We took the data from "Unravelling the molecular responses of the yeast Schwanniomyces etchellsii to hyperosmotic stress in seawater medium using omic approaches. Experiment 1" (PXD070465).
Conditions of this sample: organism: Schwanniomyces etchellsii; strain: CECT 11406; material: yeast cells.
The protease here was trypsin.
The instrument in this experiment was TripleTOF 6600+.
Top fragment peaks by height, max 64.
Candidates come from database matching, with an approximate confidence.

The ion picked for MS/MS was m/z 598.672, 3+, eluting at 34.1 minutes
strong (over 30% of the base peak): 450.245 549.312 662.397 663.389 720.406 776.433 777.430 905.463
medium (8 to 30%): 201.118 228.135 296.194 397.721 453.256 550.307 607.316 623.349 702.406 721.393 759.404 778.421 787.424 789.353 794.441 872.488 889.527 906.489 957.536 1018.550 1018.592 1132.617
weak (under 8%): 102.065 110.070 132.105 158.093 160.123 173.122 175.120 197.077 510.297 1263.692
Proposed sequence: DIIHQIGQLNLVQFR - 99%
Modifications: none
Molecular formula: C81H132N24O22
Intensity explained: 64%
Backbone bonds with an ion: 9 of 14
Peak annotations: 175.120 (y1); 450.245 (y3); 549.312 (y4); 662.397 (y5); 776.433 (y6); 889.527 (y7); 607.316 (b5); 720.406 (b6); 777.430 (b7); 1018.550 (b9); 1132.617 (b10); 623.349 (b11^2+); 158.093 (y1-17); 872.488 (y7-17); 702.406 (b6-18); 759.404 (b7-18); 228.135 (internal LN); 110.070 (imm H)